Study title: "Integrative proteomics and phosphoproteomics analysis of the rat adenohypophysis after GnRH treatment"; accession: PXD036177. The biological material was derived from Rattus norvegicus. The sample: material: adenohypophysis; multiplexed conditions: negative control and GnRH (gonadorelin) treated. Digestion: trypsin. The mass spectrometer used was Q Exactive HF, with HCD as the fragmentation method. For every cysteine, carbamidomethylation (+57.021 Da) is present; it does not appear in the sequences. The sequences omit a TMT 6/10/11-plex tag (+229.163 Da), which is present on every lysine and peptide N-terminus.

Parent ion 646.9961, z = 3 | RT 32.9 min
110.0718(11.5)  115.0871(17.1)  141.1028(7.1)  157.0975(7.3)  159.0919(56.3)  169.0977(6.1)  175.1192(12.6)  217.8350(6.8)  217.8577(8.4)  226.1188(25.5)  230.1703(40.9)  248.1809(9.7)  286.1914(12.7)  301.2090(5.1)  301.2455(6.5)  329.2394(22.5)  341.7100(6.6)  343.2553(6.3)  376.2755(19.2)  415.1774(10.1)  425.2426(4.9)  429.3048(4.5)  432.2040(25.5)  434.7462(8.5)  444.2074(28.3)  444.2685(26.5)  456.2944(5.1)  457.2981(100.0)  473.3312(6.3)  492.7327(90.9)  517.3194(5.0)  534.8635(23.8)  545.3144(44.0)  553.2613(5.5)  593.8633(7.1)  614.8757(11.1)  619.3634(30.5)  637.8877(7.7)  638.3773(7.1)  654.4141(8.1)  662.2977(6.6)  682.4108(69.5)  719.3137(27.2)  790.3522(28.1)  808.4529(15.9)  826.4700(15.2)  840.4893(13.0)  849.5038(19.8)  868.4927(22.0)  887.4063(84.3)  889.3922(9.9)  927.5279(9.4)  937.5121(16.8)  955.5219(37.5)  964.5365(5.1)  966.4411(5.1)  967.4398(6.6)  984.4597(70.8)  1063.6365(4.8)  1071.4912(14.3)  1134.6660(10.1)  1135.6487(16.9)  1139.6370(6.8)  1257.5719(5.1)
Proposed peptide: VQPQWSPPAGTEPCR
Est. probability: 99%
Lower-ranked matches: none in contention
Mods: only the fixed ones
Calculated mass: 1937.9621 Da
Precursor mass error: +2.3 ppm
Matched intensity: 68%
Observed mass: 1937.966 Da
Residues the ladder does not order: P3-Q4, T11-E12, P13-C14
Annotated peaks: 141.10 (int. PA-CO) | 159.09 (immonium W) | 169.10 (int. PA) | 175.12 (y1) | 226.12 (int. QP) | 230.17 (cleaved tag) | 301.25 (a1) | 329.24 (b1) | 415.18 (y3-NH3) | 429.30 (a2) | 432.20 (y3) | 444.21 (y8++) | 457.30 (b2) | 492.73 (y9++) | 553.26 (int. PPAGTE) | 654.41 (a4) | 662.30 (y5) | 682.41 (b4) | 719.31 (y6) | 790.35 (y7) | 840.49 (a5) | 868.49 (b5) | 887.41 (y8) | 927.53 (a6) | 937.51 (b6-H2O) | 955.52 (b6) | 966.44 (y9-H2O) | 967.44 (y9-NH3) | 984.46 (y9) | 1071.49 (y10) | 1257.57 (y11)